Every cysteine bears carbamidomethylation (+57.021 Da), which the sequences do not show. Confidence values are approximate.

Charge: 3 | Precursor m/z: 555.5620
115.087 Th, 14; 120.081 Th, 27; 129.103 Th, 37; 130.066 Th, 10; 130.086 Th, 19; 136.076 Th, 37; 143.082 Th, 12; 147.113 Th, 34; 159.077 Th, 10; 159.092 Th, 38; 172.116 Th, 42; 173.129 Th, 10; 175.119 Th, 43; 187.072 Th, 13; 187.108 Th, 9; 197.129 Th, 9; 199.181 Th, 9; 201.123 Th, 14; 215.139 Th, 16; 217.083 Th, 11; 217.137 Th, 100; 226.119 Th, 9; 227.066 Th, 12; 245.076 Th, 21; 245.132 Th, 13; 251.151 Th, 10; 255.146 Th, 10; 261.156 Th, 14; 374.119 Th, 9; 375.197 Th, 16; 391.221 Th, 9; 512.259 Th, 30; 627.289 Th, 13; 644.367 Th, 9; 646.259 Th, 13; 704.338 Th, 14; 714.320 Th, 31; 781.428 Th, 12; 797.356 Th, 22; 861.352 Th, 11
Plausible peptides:
1. MLEDEWM[Oxidation]SDHAER: secure, 99%
Mods: oxidation on M7
Molecular formula: C68H101N19O26S2
Calculated monoisotopic mass: 1663.6607 Da
Error: +2.1 ppm
Share of listed intensity explained: 43%
Source protein: Odorant response abnormal protein 4 (odr-4, Q8I7F8)
Position in protein: 102-114
Order not shown by the fragments: M1-L2, D4-W6, A11-E12
Peak annotations:
| m/z | ion |
|---|---|
| 159.09 | Imm-W |
| 175.12 | y1 |
| 217.14 | a2 |
| 245.13 | b2 |
| 374.12 | internal EDE |
| 375.20 | y3 |
| 512.26 | y4 |
| 627.29 | y5 |
| 646.26 | y10(2+) |
| 714.32 | y6 |
| 797.36 | y7-CH4SO |
| 861.35 | y7 |

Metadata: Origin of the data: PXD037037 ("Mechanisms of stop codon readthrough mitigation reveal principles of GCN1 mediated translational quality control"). Species in the dataset: Caenorhabditis elegans and Homo sapiens. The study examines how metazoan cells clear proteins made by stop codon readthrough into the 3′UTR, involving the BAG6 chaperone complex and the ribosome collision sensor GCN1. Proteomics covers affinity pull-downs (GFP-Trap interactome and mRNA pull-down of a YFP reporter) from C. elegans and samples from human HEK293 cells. Peptides were produced with trypsin as the protease. Mass spectrometer: Q Exactive HF. Fragmentation method: HCD.